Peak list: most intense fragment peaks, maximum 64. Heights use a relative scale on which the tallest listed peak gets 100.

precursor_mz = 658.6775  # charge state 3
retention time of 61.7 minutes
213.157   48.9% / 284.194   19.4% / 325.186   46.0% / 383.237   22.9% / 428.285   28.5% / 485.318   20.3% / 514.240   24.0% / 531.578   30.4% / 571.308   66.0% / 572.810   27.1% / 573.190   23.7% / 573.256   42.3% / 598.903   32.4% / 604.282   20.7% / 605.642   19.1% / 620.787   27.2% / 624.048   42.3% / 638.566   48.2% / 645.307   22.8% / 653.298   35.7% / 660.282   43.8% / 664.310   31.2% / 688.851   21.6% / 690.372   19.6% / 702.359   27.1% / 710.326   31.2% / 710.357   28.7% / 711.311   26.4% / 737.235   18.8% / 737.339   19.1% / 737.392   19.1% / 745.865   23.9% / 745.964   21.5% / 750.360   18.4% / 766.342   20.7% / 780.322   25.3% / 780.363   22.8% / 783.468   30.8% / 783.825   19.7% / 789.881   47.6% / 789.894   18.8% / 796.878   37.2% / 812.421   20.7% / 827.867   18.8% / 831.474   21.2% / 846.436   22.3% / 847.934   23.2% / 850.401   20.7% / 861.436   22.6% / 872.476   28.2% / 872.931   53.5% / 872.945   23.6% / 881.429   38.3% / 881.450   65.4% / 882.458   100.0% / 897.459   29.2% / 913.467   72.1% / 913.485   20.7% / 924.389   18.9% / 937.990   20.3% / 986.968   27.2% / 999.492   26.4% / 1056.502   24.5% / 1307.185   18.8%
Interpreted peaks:
383.24,y3
812.42,y7
913.47,y8
710.36,y12(2+)
745.87,y13(2+)
881.45,y16(2+)
937.99,y17(2+)
213.16,b2
284.19,b3
783.47,b8
514.24,y9-17(2+)
645.31,y11-17(2+)
737.34,y13-17(2+)
780.36,y14-18(2+)
872.93,y16-17(2+)
Peptide call: VLALSALDFMTNSDLVHK
Chance of being right: 99%
Elemental formula: C88H144N22O27S
Monoisotopic mass: 1973.0292 Da
Precursor mass error: -9.4 ppm
Explained intensity: 26%
Bond coverage: 9 of 17
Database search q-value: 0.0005
Protein match: N-acetyldiaminopimelate deacetylase (NEF87_001520, A0ABY6HNY9)
Species: Candidatus Lokiarchaeum
Precursor neutral mass: 1973.011 Da
Stretches of unproven order: L4-S5, L7-D8, F9-M10, N12-L15, V16-K18

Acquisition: Sample species: Candidatus Lokiarchaeum ossiferum. Sample conditions: material: formaldehyde-crosslinked cell lysate; treatment: IgG beads (control); extract: immunoprecipitation, on-bead digest. Digest: trypsin. Acquired on timsTOF HT.